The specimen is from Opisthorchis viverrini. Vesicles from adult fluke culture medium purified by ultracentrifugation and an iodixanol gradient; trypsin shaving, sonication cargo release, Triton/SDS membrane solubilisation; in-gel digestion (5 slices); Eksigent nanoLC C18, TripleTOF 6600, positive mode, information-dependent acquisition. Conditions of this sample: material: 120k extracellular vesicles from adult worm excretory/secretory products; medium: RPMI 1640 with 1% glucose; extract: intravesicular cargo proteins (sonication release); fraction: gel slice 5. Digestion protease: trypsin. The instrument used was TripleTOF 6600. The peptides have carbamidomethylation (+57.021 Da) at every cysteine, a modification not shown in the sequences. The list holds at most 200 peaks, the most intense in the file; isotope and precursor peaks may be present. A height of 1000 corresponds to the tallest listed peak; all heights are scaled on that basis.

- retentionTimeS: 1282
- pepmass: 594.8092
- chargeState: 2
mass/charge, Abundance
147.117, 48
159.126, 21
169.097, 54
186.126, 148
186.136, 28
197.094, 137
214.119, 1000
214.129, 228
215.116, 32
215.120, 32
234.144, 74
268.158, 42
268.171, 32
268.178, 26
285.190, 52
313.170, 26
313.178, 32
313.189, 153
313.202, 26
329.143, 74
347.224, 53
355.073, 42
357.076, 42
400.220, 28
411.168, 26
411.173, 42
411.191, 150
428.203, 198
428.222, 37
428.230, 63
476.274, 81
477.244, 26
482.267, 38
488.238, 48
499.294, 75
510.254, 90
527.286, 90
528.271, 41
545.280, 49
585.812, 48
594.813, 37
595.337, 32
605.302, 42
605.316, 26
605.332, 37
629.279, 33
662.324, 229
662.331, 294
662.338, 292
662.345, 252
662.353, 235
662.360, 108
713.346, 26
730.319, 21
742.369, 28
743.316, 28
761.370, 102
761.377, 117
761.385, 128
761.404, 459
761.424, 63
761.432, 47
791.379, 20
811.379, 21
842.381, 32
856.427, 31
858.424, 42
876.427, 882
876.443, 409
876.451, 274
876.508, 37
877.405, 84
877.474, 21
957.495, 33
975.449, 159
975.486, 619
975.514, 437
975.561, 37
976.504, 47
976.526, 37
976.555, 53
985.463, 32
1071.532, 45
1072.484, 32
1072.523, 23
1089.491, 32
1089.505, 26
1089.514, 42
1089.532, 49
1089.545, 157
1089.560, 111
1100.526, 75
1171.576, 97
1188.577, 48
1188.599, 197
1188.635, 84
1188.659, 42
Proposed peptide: VNVDVGEELSK, very strong
Formula: C50H85N13O20
Monoisotopic mass: 1187.6034 Da
Mass error: +0.4 ppm
Bond coverage: 10 of 10
Taxon: Opisthorchis viverrini
Neutral mass: 1187.604 Da
Residues whose order the peaks leave open: none
Fragment annotation: 147.117 y1, 186.126 a2, 197.094 b2-17, 214.119 b2, 215.120 b2 isotope, 234.144 y2, 285.190 a3, 313.189 b3, 329.143 int. NVD, 347.224 y3, 400.220 a4, 411.191 b4-17, 428.222 b4, 476.274 y4, 488.238 y9^2+, 499.294 a5, 510.254 b5-17, 527.286 b5, 545.280 y10^2+, 585.812 precursor-18^2+, 594.813 precursor^2+, 605.316 y5, 662.338 y6, 713.346 b7, 761.404 y7, 842.381 b8, 858.424 y8-18, 876.427 y8, 957.495 y9-18, 975.486 y9, 976.504 y9 isotope, 1071.532 y10-18, 1072.523 y10-17, 1089.545 y10, 1188.599 precursor